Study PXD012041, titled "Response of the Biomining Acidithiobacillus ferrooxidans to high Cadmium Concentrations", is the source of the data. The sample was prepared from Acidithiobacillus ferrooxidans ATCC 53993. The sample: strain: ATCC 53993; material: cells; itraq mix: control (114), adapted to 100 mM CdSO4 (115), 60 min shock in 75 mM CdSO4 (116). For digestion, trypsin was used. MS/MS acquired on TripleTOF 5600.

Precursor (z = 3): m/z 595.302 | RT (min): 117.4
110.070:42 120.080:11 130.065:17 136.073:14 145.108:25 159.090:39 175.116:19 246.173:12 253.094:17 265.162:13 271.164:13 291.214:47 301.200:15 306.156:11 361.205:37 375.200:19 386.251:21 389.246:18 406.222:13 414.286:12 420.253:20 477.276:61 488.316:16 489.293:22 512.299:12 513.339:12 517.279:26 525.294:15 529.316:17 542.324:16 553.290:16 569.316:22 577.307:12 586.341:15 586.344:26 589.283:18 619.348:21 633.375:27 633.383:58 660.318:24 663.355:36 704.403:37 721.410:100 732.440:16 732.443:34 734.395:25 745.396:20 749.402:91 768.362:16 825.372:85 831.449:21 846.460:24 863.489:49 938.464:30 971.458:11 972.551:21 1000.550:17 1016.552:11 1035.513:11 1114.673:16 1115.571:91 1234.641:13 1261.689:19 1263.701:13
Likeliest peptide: [iTRAQ4plex]-IRDGYPIGC[Methylthio]MVTLR, near certain, 99%
Mods: an iTRAQ 4-plex tag on the N-terminus and methylthio (MMTS) blocking on C9; Formula: C74[13C]3H130N21[15N]O20S3; Matched intensity: 36%; Cleavages seen: 11 of 13; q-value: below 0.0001; Source protein: Large ribosomal subunit protein uL5 (rplE, A0A2W1K7E4); Measured neutral mass: 1782.884 Da
Ion assignments: 175.12 [y1], 389.25 [y3], 488.32 [y4], 619.35 [y5], 768.36 [y6], 825.37 [y7], 938.46 [y8], 1035.51 [y9], 414.29 [b2], 529.32 [b3], 265.16 [b3++], 586.34 [b4], 749.40 [b5], 375.20 [b5++], 846.46 [b6], 1016.55 [b8], 512.30 [b3-NH3], 569.32 [b4-NH3], 721.41 [a5], 136.07 [Imm-Y], 145.11 [intact tag]